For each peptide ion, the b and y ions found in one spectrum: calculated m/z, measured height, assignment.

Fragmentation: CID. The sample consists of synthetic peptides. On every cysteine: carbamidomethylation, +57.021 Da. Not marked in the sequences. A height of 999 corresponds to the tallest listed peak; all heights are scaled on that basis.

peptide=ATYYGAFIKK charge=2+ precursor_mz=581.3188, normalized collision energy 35
173.0921 11 b2
275.2078 68 y2
303.7023 1 y5++
332.2130 19 y6++
336.1554 51 b3
388.2918 28 y3
413.7447 31 y7++
495.2764 999 y8++
499.2187 62 b4
508.2660 41 b9++
535.3602 79 y4
545.8002 215 y9++
556.2402 16 b5
606.3973 49 y5
627.2773 22 b6
663.4188 522 y6
774.3457 26 b7
826.4822 488 y7
887.4298 61 b8
989.5455 229 y8
1015.5247 28 b9
1090.5931 6 y9

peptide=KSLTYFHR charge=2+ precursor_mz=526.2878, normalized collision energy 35
175.1190 311 y1
215.6366 18 b4++
216.1343 44 b2
297.1683 4 b5++
312.1779 95 y2
329.2183 39 b3
418.7243 82 y6++
430.2660 84 b4
439.2320 57 b7++
459.2463 203 y3
462.2403 448 y7++
593.3293 73 b5
622.3096 262 y4
723.3573 465 y5
740.3978 27 b6
836.4413 373 y6
877.4567 251 b7
923.4734 999 y7

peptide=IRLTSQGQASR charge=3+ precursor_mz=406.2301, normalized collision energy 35
167.0977 9 y3++
175.1190 22 y1
231.1270 101 y4++
242.6657 40 b4++
259.6377 263 y5++
262.1510 175 y2
270.1924 49 b2
286.1818 42 b5++
323.6670 129 y6++
333.1881 774 y3
350.2110 856 b6++
367.1830 83 y7++
378.7218 259 b7++
383.2765 44 b3
417.7068 22 y8++
442.7511 567 b8++
461.2467 259 y4
474.2489 69 y9++
478.2696 206 b9++
484.3242 130 b4
518.2681 999 y5
521.7856 39 b10++
552.2994 26 y10++
571.3562 102 b5
646.3267 17 y6
699.4148 215 b6
733.3588 1 y7
756.4363 42 b7
834.4064 1 y8
884.4948 3 b8
955.5320 1 b9

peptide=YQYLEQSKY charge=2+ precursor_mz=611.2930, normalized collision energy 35
182.0812 41 y1
292.1292 516 b2
310.1761 61 y2
397.2082 76 y3
455.1925 210 b3
465.7320 7 y7++
520.7560 128 b8++
525.2667 107 y4
529.7613 32 y8++
568.2766 134 b4
654.3093 178 y5
697.3192 161 b5
767.3934 258 y6
825.3777 122 b6
912.4098 170 b7
930.4567 999 y7
1040.5048 188 b8
1058.5153 19 y8

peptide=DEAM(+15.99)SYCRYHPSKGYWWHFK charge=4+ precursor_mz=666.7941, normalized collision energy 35
206.4447 1 y4+++
216.1237 4 y3++
245.0768 75 b2
268.4711 3 y5+++
294.1812 29 y2
309.1634 3 y4++
316.1139 30 b3
341.8327 5 y7+++
402.2030 7 y5++
413.5417 15 y9+++
431.2401 24 y3
463.1493 11 b4
476.1887 10 b11+++
483.7347 17 y6++
491.5789 15 y11+++
505.1993 12 b12+++
512.2454 23 y7++
515.1918 15 b8++
547.8976 23 b13+++
550.1813 14 b5
576.2929 38 y8++
597.9670 39 y13+++
617.3195 91 y4
621.2593 27 b15+++
651.3106 380 y14+++
668.3353 22 y10++
683.2857 25 b16+++
713.2447 41 b6
713.7794 41 b11++
736.8647 39 y11++
745.3121 21 b17+++
783.6876 99 y17+++
790.9984 120 b18+++
803.3987 68 y5
807.3666 999 y18+++
818.3964 46 y12++
821.3428 60 b13++
840.0212 59 b19+++
849.8536 23 b14++
850.3808 23 y19+++
873.2753 12 b7
896.4470 11 y13++
931.3853 14 b15++
966.4621 13 y6
976.4623 19 y14++
1023.4835 46 y7
1024.4249 30 b16++
1029.3765 11 b8
1101.5100 9 y16++
1117.4646 4 b17++
1151.5785 8 y8
1192.4398 10 b9
1210.5463 1 y18++
1238.6106 6 y9
1259.5282 1 b19++
1329.4987 6 b10
1335.6633 10 y10
1426.5514 1 b11
1641.6785 1 b13

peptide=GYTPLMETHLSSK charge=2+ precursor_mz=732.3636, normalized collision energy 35
221.0921 11 b2
234.1448 17 y2
321.1768 39 y3
322.1397 72 b3
401.2087 9 y7++
419.1925 3 b4
434.2609 25 y4
466.7289 6 y8++
515.7368 4 b9++
523.2710 20 y9++
532.2766 13 b5
571.3198 35 y5
571.7974 999 y10++
572.2788 999 b10++
615.7948 6 b11++
622.3212 372 y11++
659.3108 7 b12++
663.3171 33 b6
672.3675 70 y6
703.8528 27 y12++
792.3597 15 b7
801.4101 123 y7
893.4073 10 b8
932.4506 171 y8
1030.4662 31 b9
1045.5347 54 y9
1142.5874 421 y10
1143.5503 169 b10
1230.5823 35 b11
1243.6351 23 y11
1317.6144 10 b12

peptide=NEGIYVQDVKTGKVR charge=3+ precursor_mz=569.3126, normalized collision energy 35
175.1190 3 y1
230.1555 1 y4++
244.0928 62 b2
274.1874 2 y2
280.6794 2 y5++
301.1143 60 b3
344.7269 4 y6++
394.2610 23 y7++
402.2823 1 y3
414.1983 40 b4
451.7745 13 y8++
459.3038 5 y4
515.8038 18 y9++
560.3515 21 y5
565.3380 1 y10++
577.2617 2 b5
624.3170 1 b11++
646.8697 308 y11++
652.8277 1 b12++
676.3301 5 b6
688.4464 8 y6
703.4117 47 y12++
731.9225 999 y13++
766.4094 3 b14++
787.5148 15 y7
796.4437 13 y14++
804.3887 1 b7
902.5418 7 y8
919.4156 5 b8
1018.4840 1 b9
1030.6003 1 y9
1129.6688 1 y10
1146.5790 1 b10

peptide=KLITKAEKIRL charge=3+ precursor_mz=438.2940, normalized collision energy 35
132.1019 2 y1
201.1472 2 y3++
242.1863 12 b2
265.1947 14 y4++
288.2030 13 y2
292.7101 1 b5++
328.2287 7 b6++
329.7159 9 y5++
355.2704 131 b3
365.2345 104 y6++
392.7500 10 b7++
401.2871 69 y3
429.2820 47 y7++
456.3181 20 b4
456.7975 20 b8++
479.8058 171 y8++
529.3820 51 y4
536.3478 999 y9++
584.4130 50 b5
591.3901 3 b10++
592.8899 941 y10++
655.4501 3 b6
658.4246 38 y5
729.4617 36 y6
784.4927 12 b7
857.5567 6 y7
958.6044 7 y8

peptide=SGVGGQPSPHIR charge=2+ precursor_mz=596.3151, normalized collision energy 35
175.1190 9 y1
244.1292 27 b3
288.2030 20 y2
301.1506 27 b4
353.7034 17 y6++
358.1721 20 b5
417.7327 7 y7++
425.2619 17 y3
446.2434 20 y8++
474.7541 156 y9++
486.2307 143 b6
509.2592 12 b11++
522.3147 154 y4
524.2883 61 y10++
583.2834 15 b7
609.3467 36 y5
670.3155 42 b8
706.3995 999 y6
767.3682 6 b9
834.4581 53 y7
891.4796 52 y8
904.4272 28 b10
948.5010 63 y9
1017.5112 61 b11
1047.5695 1 y10
1104.5908 1 y11